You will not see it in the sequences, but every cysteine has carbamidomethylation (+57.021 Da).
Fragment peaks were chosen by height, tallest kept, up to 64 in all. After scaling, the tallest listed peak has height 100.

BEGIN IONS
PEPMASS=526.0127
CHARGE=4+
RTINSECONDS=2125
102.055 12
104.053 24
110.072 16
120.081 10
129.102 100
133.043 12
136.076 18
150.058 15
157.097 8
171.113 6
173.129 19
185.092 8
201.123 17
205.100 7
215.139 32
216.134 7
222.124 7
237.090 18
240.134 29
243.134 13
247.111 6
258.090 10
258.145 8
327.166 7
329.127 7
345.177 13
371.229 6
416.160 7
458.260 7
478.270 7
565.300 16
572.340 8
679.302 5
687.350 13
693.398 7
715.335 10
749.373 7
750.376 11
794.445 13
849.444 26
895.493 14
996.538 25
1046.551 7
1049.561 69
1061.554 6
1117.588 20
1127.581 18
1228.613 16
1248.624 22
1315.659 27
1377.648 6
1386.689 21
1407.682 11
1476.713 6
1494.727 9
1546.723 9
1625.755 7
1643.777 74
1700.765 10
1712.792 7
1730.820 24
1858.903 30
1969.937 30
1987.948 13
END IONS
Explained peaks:
150.058	y1
237.090	y2
478.270	y4
565.300	y5
693.398	y6
794.445	y7
895.493	y8
996.538	y9
1127.581	y10
1315.659	y12
1386.689	y13
1546.723	y14
1643.777	y15
1730.820	y16
1858.903	y17
1987.948	y18
243.134	b2
371.229	b3
458.260	b4
1625.755	y15-H2O
1712.792	y16-H2O
1969.937	y18-H2O
215.139	a2
157.097	int SP-CO
173.129	int LS-CO
185.092	int SP
201.123	int LS
216.134	int KS
240.134	int EK-H2O
258.090	int PC
258.145	int EK
327.166	int EKS-H2O
329.127	int PCA
345.177	int EKS
416.160	int SPCA
102.055	imm. E
104.053	imm. M
133.043	imm. C(cam)
Leading candidate: LEKSPCASTMTTTKSKLSM
How sure: 0.99
Mods: only the fixed ones | Bond coverage: 16 of 18 | Observed mass: 2100.022 Da | Residues the ladder does not order: S8-T9, K16-L17

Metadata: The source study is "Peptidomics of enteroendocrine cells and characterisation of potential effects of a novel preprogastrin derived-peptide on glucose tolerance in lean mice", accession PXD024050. Species sampled: Mus musculus. Take into account that no protease digestion was applied to these peptides. Note that the instrument was Q Exactive.